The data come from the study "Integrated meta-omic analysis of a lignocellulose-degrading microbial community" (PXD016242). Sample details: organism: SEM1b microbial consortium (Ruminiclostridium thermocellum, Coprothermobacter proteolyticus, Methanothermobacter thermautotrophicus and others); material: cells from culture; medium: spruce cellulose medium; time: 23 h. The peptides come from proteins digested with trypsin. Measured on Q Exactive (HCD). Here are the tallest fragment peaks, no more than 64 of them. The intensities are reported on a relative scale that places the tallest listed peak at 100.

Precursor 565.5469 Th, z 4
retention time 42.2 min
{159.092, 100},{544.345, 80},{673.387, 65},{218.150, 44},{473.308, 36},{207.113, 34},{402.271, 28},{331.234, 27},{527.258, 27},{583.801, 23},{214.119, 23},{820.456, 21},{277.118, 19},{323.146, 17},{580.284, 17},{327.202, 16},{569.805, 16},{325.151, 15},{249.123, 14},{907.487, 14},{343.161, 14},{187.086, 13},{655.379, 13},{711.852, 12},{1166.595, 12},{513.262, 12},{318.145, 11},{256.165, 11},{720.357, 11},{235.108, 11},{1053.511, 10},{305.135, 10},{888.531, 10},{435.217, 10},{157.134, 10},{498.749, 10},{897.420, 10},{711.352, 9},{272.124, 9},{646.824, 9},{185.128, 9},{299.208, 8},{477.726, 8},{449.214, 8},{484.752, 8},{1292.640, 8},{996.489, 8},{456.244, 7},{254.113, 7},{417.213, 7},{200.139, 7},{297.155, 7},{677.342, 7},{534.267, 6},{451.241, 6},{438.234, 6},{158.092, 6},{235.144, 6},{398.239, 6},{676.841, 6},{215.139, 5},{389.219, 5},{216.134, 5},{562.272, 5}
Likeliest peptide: NAHKEPGYVGLWSFEAAALAK (0.99)
Mods: none; Matched intensity: 84%; Cleavages seen: 16 of 20; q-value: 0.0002
Peak assignments: y(2) +AK at 218.150, y(3) +L at 331.234, y(4) +A at 402.271, y(5) +A at 473.308, y(6) +A at 544.345, y(7) +E at 673.387, y(8) +F at 820.456, y(9) +S at 907.487, b(3) +NAH at 323.146, b(4) +K at 451.241, b(5) +E at 580.284, b(6) +P at 677.342, b(8) +GY at 897.420, b(8)²⁺ at 449.214, b(9) +V at 996.489, b(9)²⁺ at 498.749, b(10) +G at 1053.511, b(10)²⁺ at 527.258, b(11) +L at 1166.595, b(11)²⁺ at 583.801, b(12)²⁺ +W at 676.841, b(13)²⁺ +S at 720.357, y(2)-H2O at 200.139, y(7)-H2O at 655.379, b(3)-H2O at 305.135, b(5)-H2O at 562.272, b(13)-H2O²⁺ at 711.352, a(2) at 158.092, internal-AL-CO at 157.134, internal-AL at 185.128, internal-SF-CO at 207.113, internal-AAA at 214.119, internal-SF at 235.108, internal-FE-CO at 249.123, internal-EAA-H2O at 254.113, internal-AAL at 256.165, internal-EAA at 272.124, internal-FE at 277.118, internal-PGY at 318.145, internal-AAAL at 327.202, internal-EAAA at 343.161, internal-PGYV at 417.213, internal-LWSF at 534.267, Imm-W at 159.092, b(13)-H2O²⁺ 13C at 711.852